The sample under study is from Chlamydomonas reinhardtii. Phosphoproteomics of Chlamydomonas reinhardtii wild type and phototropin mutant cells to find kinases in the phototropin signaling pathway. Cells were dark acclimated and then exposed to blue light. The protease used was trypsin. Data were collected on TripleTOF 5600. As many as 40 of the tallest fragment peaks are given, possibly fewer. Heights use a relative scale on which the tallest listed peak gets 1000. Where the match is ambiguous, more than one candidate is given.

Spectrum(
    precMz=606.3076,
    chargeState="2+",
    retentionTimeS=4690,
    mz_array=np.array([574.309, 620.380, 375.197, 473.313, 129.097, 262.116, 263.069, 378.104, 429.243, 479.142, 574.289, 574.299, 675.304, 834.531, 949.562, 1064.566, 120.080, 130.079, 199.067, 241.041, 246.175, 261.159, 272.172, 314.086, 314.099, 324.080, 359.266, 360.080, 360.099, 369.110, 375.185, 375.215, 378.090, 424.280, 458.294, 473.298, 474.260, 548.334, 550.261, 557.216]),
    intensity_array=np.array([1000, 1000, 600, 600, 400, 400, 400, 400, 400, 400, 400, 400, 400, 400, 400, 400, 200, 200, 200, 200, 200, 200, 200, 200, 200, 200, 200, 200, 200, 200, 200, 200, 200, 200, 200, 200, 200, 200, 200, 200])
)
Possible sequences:
#1 M(+15.99)DDTLFNLVK | 99%
Mods: oxidation on M1; Backbone bonds with an ion: 7 of 9; From protein: phosphoribosylformylglycinamidine synthase (CHLRE_08g364800v5, A8J3Y6); Position in protein: 327-336; Species: Chlamydomonas reinhardtii; Observed mass: 1210.601 Da
Peak labels:
620.380  y5
473.313  y4
263.069  b2
479.142  b4
1064.566  y9
120.080  F immonium
314.099  b3-CH4SO
359.266  y3
360.080  b3-H2O
378.090  b3